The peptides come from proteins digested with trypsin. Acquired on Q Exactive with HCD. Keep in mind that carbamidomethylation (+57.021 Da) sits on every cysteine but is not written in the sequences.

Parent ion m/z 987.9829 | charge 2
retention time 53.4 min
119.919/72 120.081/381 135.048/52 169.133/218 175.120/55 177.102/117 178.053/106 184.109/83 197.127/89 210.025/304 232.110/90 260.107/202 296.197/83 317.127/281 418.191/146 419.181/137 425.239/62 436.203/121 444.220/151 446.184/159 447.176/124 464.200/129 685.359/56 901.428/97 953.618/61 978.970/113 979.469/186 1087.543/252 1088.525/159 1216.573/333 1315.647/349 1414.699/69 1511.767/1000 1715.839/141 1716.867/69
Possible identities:
  QMGFPVVEVSSEQIGPDR, 99%
Formula: C85H135N23O29S | Theoretical neutral mass: 1973.9517 Da | Mass error: -0.2 ppm | Bonds covered: 11 of 17 | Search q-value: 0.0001 | Precursor neutral mass: 1973.951 Da | Residues whose order the peaks leave open: Q1-M2, V9-S10, S11-E12, Q13-I14, G15-D17
What each peak is: 120.081 is imm(F) | 169.133 is internal PV-CO | 175.120 is y1 | 197.127 is internal PV | 232.110 is a2 | 260.107 is b2 | 296.197 is internal PVV | 317.127 is b3 | 425.239 is internal PVVE | 436.203 is a4 | 444.220 is y4 | 446.184 is b4-H2O | 447.176 is b4-NH3 | 464.200 is b4 | 685.359 is y6 | 901.428 is y8 | 978.970 is parent-H2O++ | 979.469 is parent-NH3++ | 1087.543 is y10 | 1216.573 is y11 | 1315.647 is y12 | 1414.699 is y13 | 1511.767 is y14 | 1715.839 is y16